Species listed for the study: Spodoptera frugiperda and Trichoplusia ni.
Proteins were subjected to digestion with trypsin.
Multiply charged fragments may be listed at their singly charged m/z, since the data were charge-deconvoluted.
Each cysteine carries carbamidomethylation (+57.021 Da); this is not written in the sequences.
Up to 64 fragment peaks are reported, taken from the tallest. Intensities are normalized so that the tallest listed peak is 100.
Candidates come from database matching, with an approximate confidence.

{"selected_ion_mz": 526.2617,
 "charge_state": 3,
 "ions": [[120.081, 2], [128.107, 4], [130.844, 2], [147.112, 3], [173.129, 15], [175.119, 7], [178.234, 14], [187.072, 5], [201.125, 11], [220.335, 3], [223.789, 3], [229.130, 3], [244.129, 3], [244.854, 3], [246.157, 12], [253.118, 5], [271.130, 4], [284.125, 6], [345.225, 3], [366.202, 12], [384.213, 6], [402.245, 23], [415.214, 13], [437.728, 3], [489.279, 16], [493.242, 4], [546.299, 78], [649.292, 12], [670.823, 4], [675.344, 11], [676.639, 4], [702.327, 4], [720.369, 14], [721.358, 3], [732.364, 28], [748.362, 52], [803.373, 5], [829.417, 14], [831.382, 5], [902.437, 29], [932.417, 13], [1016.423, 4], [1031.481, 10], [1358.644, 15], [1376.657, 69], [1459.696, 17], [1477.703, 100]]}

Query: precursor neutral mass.
Neutral mass: 1575.763 Da; formula: (m/z − 1.00728) × 3.

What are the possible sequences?
#1 VTFRDEPGEGSGVAR (prob. 99%)

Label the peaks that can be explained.
y14+ (1477.703) | y6+ (546.299) | y13+ (1376.657) | b6+ (748.362) | b8+ (902.437) | y8+ (732.364) | y4+ (402.245) | y14-H2O+ (1459.696) | y5+ (489.279) | a2+ (173.129) | y13-H2O+ (1358.644) | a6+ (720.369) | y9+ (829.417) | y9++ (415.214) | y2+ (246.157) | b2+ (201.125) | y7+ (675.344) | b9+ (1031.481) | y1+ (175.119) | internal EPG (284.125) | internal GE (187.072) | y14+++ (493.242) | y2-NH3+ (229.130) | internal SGV (244.129) | y3+ (345.225) | immonium F (120.081)